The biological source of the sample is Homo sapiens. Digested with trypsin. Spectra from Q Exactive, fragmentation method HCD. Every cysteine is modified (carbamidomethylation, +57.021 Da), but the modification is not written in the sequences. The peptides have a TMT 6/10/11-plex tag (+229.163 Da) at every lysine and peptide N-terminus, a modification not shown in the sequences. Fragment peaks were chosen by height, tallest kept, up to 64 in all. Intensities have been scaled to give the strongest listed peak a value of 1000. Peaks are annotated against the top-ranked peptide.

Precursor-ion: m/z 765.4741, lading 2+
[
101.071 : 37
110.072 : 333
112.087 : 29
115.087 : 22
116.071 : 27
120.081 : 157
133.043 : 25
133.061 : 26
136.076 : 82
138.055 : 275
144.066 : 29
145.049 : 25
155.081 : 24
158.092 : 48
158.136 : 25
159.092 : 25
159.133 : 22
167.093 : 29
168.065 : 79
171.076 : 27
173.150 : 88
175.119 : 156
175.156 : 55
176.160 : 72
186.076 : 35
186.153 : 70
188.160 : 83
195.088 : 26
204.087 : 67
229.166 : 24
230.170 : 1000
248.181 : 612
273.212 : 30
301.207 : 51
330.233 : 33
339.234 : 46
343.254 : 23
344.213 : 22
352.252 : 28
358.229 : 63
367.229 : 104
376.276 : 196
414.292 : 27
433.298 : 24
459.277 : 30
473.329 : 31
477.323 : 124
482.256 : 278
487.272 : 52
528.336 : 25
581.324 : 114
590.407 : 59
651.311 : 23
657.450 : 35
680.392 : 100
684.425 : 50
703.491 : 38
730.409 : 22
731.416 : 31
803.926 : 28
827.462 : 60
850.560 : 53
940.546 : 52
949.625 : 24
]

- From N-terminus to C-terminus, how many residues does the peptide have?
  It contains 9 residues.

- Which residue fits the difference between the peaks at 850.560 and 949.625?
  Gap of 99.065 observed, consistent with residue mass 99.068 for valine (V).

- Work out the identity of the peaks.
  110.072: H immonium, 120.081: F immonium, 230.170: whole tag, 339.234: a1, 352.252: y4 2+, 367.229: b1, 376.276: y1, 477.323: y2, 482.256: b2, 581.324: b3, 590.407: y3, 680.392: b4, 703.491: y4, 827.462: b5, 850.560: y5, 940.546: b6, 949.625: y6

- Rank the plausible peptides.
  1. HDVVFLITK | 99%

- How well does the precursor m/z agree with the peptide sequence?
  m/z (calc) = 765.4764; error = -3.0 ppm.